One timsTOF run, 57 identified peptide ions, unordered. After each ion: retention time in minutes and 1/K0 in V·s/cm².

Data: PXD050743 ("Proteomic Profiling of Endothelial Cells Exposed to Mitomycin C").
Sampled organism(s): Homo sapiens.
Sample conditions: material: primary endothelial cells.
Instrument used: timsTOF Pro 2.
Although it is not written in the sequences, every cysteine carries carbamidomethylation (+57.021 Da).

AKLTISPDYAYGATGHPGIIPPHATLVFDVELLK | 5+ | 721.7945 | 56.2 min | 1.020
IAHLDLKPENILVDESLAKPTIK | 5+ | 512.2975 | 44.3 min | 0.893
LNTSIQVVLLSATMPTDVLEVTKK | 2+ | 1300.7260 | 60.8 min | 1.501
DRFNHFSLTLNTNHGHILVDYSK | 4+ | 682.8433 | 34.9 min | 0.947
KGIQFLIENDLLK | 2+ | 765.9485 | 50.4 min | 1.041
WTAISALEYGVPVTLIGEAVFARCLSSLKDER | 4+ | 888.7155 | 63.4 min | 1.111
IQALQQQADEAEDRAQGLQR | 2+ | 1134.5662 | 23.1 min | 1.215
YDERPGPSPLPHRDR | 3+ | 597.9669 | 9.2 min | 0.823
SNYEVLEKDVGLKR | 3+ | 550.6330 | 22.6 min | 0.822
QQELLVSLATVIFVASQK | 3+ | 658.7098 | 62.9 min | 0.914
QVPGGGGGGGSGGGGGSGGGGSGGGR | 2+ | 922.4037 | 6.0 min | 1.040
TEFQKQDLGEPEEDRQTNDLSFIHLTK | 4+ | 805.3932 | 34.7 min | 1.023
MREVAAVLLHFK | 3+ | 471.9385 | 34.8 min | 0.806
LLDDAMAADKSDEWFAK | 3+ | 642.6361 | 38.6 min | 0.851
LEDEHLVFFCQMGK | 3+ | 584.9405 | 40.8 min | 0.785
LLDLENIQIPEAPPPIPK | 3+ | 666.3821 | 57.5 min | 1.005
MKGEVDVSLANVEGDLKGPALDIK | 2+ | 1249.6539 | 47.3 min | 1.437
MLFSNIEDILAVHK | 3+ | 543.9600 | 57.0 min | 0.829
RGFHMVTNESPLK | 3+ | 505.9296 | 17.5 min | 0.828
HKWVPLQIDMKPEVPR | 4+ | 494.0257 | 33.6 min | 0.869
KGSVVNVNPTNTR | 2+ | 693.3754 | 10.8 min | 0.992
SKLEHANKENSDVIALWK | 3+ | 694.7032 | 22.3 min | 0.913
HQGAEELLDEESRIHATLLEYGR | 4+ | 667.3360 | 44.7 min | 0.916
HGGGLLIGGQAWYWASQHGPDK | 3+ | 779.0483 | 42.6 min | 1.012
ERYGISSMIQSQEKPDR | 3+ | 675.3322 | 19.7 min | 0.915
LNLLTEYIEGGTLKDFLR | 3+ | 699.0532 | 60.6 min | 0.977
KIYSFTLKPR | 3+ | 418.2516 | 18.8 min | 0.763
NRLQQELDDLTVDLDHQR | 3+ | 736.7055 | 44.9 min | 0.970
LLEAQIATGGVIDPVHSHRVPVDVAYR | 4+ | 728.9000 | 39.5 min | 0.985
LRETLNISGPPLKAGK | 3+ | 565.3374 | 23.6 min | 0.823
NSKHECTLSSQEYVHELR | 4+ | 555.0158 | 14.0 min | 0.877
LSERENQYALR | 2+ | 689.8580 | 11.1 min | 0.997
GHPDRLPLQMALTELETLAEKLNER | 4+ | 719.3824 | 62.8 min | 0.929
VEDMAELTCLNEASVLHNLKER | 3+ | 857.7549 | 44.6 min | 1.031
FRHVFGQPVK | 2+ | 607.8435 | 11.3 min | 0.951
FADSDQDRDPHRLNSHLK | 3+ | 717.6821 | 9.2 min | 0.909
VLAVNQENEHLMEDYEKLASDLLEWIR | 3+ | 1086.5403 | 63.8 min | 1.203
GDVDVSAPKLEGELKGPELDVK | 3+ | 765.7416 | 36.2 min | 1.047
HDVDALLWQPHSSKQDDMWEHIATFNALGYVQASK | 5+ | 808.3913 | 54.8 min | 1.029
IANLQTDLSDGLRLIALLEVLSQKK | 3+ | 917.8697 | 63.5 min | 1.159
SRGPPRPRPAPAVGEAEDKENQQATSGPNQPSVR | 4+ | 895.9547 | 11.0 min | 0.934
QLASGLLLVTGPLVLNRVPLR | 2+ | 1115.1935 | 60.6 min | 1.395
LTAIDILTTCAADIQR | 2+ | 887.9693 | 54.9 min | 1.103
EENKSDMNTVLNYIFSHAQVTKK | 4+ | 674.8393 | 52.3 min | 0.913
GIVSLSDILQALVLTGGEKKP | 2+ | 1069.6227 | 63.1 min | 1.365
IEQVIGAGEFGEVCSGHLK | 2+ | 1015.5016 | 33.7 min | 1.257
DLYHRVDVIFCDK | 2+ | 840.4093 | 35.1 min | 1.092
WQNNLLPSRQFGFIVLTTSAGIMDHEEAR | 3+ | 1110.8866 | 59.8 min | 1.290
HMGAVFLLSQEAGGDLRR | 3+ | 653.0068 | 35.5 min | 0.953
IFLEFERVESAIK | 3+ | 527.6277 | 46.7 min | 0.844
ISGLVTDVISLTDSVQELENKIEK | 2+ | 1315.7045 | 62.6 min | 1.486
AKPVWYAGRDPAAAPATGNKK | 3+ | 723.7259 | 12.8 min | 1.019
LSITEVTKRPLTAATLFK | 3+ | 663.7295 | 44.6 min | 0.938
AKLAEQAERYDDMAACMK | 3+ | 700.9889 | 20.7 min | 0.907
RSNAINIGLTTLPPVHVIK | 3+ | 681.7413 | 43.6 min | 1.013
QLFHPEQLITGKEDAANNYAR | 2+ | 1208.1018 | 31.2 min | 1.226
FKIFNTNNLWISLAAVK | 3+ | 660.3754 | 59.0 min | 0.931